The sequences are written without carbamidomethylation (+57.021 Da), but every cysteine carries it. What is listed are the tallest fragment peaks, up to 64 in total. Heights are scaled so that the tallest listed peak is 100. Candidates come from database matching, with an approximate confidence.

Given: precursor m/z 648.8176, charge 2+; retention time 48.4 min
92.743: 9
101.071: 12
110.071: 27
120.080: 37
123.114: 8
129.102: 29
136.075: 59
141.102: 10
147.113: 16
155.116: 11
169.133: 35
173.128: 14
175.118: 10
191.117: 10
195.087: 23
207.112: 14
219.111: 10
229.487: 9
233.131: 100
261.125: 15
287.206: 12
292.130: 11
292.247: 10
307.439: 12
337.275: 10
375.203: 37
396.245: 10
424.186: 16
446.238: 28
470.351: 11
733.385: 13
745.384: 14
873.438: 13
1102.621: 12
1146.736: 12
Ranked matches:
1) M(ox)IYQALDAPMK [0.99]
Modifications: oxidation on M1
Molecular formula: C57H93N13O17S2
Precursor error: -3.6 ppm
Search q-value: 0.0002
Species: Nitrospira moscoviensis
Observed mass: 1295.621 Da
Fragment ions: 101.07 = imm(Q); 129.10 = y1-H2O; 136.08 = imm(Y); 147.11 = y1; 233.13 = a2; 261.13 = b2; 375.20 = y3; 424.19 = b3; 446.24 = y4; 745.38 = y7; 873.44 = y8

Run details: The sample material stems from Nitrospira moscoviensis. The protein sample was treated with trypsin for digestion. Mass spectrometer used: Q Exactive.